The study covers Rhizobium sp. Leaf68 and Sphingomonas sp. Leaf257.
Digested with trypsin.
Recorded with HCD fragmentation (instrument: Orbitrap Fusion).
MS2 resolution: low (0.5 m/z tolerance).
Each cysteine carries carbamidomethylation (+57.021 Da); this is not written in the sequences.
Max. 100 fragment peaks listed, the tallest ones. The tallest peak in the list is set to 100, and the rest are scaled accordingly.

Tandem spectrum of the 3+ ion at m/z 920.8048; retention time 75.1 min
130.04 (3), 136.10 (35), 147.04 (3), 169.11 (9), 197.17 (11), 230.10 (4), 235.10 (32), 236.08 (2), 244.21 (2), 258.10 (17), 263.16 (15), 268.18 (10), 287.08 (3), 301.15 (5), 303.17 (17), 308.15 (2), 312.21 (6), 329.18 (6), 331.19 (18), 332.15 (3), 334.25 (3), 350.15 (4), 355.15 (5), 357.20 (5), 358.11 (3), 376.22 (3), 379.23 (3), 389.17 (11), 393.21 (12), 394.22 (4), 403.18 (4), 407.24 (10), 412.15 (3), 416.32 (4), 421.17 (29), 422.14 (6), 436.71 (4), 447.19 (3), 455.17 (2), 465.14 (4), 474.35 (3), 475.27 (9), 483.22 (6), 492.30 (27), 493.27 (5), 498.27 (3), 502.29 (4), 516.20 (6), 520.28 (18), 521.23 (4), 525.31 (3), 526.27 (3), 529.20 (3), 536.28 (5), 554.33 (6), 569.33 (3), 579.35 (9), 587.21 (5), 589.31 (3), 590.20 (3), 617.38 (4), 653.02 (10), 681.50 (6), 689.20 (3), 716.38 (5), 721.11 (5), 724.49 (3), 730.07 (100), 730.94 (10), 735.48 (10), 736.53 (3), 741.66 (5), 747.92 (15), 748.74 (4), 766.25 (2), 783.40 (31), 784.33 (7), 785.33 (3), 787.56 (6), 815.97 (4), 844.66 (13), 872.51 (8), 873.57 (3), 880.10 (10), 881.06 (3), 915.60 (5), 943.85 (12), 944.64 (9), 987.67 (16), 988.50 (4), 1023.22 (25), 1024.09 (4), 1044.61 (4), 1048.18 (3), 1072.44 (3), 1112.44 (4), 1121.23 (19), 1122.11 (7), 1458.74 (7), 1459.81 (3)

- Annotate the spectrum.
  147.04: y1 +K, 303.17: y3 +GV, 416.32: y4 +L, 579.35: y5 +Y, 735.48: y7 +GV, 872.51: y8 +H, 1044.61: y10 +TA, 1458.74: y14, 730.07: y14^2, 815.97: y16^2 +GD, 844.66: y17^2 +G, 880.10: y18^2 +A, 915.60: y19^2 +A, 943.85: y20^2 +G, 987.67: y21^2 +S, 1023.22: y22^2 +A, 1121.23: y24^2 +PV, 747.92: y24^3, 263.16: b2 +YV, 350.15: b3 +S, 407.24: b4 +G, 520.28: b5 +L, 617.38: b6 +P, 716.38: b7 +V, 389.17: b4-H2O, 502.29: b5-H2O, 235.10: a2, 379.23: a4, 492.30: a5, 653.02: y12^2 or y21-H2O^3, 136.10: imm. Y, 521.23: b5 iso1, 736.53: y7 iso1, 873.57: y8 iso1, 1459.81: y14 iso1

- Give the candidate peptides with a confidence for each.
  YVSGLPVASGAAGGDPGPYTAHGVYLGVK (confidence 0.99)

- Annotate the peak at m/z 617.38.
  The signal at m/z 617.38 corresponds to b6, namely the first 6 residues (YVSGLP), charge 1+.

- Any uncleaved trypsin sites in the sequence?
  None present.

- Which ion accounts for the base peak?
  mz=730.07; ion=y14^2; description=the last 14 residues (PGPYTAHGVYLGVK), charge 2+

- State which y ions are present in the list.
  y1, y3, y4, y5, y7, y8, y10, y14, y16, y17, y18, y19, y20, y21, y22 and y24.